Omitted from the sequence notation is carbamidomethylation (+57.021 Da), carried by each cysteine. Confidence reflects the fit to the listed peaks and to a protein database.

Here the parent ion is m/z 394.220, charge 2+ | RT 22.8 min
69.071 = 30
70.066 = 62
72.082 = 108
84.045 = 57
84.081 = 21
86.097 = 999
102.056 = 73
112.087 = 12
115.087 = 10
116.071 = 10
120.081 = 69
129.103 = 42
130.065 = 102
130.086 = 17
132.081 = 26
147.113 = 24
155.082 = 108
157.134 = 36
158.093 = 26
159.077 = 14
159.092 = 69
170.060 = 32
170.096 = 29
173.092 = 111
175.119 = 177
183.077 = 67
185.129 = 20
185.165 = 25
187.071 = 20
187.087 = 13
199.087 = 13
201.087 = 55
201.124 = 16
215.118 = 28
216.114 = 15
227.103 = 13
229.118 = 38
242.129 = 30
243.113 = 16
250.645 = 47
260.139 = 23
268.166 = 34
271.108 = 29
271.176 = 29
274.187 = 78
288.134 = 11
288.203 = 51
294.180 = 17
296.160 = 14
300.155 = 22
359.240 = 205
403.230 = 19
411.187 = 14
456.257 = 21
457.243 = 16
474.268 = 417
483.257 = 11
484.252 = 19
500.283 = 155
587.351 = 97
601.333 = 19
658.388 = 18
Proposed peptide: EAIDALR [99%]
PTMs: none
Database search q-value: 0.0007
Order not shown by the fragments: none
Ions assigned: 84.045 imm E-H2O, 86.097 imm L/I, 102.056 a1, 112.087 imm R-NH3, 157.134 int. AI-CO, 158.093 y1-NH3, 159.077 int. DA-CO, 173.092 a2, 175.119 y1, 183.077 b2-H2O, 185.129 int. AI, 187.071 int. DA, 201.087 b2, 201.124 int. ID-CO, 229.118 int. ID, 271.176 y2-NH3, 288.203 y2, 294.180 y5 2+, 296.160 b3-H2O, 300.155 int. AID, 359.240 y3, 411.187 b4-H2O, 456.257 y4-H2O, 457.243 y4-NH3, 474.268 y4, 587.351 y5, 658.388 y6

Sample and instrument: Digested with trypsin. Note that fragmentation was by HCD.